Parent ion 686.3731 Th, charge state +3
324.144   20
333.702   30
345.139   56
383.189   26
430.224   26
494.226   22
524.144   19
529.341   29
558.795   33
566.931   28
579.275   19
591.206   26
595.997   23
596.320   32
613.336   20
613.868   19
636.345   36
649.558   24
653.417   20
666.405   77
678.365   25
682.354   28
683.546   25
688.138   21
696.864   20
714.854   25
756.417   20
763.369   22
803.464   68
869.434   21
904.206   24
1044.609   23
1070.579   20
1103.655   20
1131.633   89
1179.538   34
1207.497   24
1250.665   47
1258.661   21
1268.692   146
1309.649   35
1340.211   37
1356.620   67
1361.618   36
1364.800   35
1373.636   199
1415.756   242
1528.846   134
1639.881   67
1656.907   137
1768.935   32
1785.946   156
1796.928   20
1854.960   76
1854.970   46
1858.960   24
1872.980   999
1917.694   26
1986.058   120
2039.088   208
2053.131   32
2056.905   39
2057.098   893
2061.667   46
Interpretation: AISEQLFHSQIHHLQIR (confidence 0.99)
Calculated monoisotopic mass: 2056.0966 Da
Precursor error: +0.4 ppm
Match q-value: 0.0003
Measured neutral mass: 2056.097 Da
Marked peaks:
324.144   20 ?
333.702   30 y5 2+
345.139   56 internal SEQ
383.189   26 b4-H2O
430.224   26 ?
494.226   22 ?
524.144   19 ?
529.341   29 y4
558.795   33 ?
566.931   28 ?
579.275   19 ?
591.206   26 ?
595.997   23 ?
596.320   32 ?
613.336   20 ?
613.868   19 ?
636.345   36 ?
649.558   24 ?
653.417   20 ?
666.405   77 y5
678.365   25 ?
682.354   28 ?
683.546   25 ?
688.138   21 ?
696.864   20 ?
714.854   25 ?
756.417   20 y12-NH3 2+
763.369   22 ?
803.464   68 y6
869.434   21 ?
904.206   24 ?
1044.609   23 y8
1070.579   20 ?
1103.655   20 ?
1131.633   89 y9
1179.538   34 ?
1207.497   24 ?
1250.665   47 ?
1258.661   21 ?
1268.692   146 y10
1309.649   35 ?
1340.211   37 ?
1356.620   67 ?
1361.618   36 ?
1364.800   35 ?
1373.636   199 ?
1415.756   242 y11
1528.846   134 y12
1639.881   67 y13-NH3
1656.907   137 y13
1768.935   32 y14-NH3
1785.946   156 y14
1796.928   20 ?
1854.960   76 ?
1854.970   46 y15-H2O
1858.960   24 ?
1872.980   999 y15
1917.694   26 ?
1986.058   120 y16
2039.088   208 ?
2053.131   32 ?
2056.905   39 ?
2057.098   893 precursor
2061.667   46 ?

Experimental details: Taxon: Mus musculus. Sample conditions: treatment: proximity-dependent biotinylation of Lima1 interactors; extract: anti-biotin antibody enrichment of biotinylated peptides. Cleavage enzyme: trypsin. Instrument = timsTOF Pro. The software merged each recognised isotope cluster into one peak at charge 1.